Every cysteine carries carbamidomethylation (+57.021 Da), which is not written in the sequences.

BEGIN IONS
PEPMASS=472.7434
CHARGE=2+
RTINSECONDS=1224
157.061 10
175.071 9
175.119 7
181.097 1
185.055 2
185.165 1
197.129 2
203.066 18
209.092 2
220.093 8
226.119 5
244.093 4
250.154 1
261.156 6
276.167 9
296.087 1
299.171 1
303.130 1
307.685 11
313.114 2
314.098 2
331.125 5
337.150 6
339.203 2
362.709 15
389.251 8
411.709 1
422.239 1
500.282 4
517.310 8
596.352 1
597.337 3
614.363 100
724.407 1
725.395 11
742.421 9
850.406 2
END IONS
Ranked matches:
* SDQPQLTR (0.99)
PTMs: none
Calculated mass: 943.4723 Da
Error: -0.1 ppm
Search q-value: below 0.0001
Observed mass: 943.472 Da
Order not fixed by the main ion series: S1-D2
Matched peaks: 614.363 y5+, 203.066 b2+, 362.709 y6-H2O++, 307.685 y5++, 725.395 y6-NH3+, 175.071 a2+, 742.421 y6+, 276.167 y2+, 389.251 y3+, 517.310 y4+, 175.119 y1+, 226.119 int. QP, 331.125 b3+, 500.282 y4-NH3+, 244.093 int. DQ, 597.337 y5-NH3+, 313.114 b3-H2O+, 339.203 int. PQL, 185.055 b2-H2O+, 314.098 b3-NH3+, 299.171 y5-NH3++, 250.154 y4-H2O++, 303.130 a3+, 596.352 y5-H2O+, 724.407 y6-H2O+

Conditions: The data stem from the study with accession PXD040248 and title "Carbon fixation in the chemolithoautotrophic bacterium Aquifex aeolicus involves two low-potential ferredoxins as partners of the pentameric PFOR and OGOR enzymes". Sample source (organism): Aquifex aeolicus. The digestion used trypsin. Fragmentation was carried out by HCD, with Q Exactive as the instrument.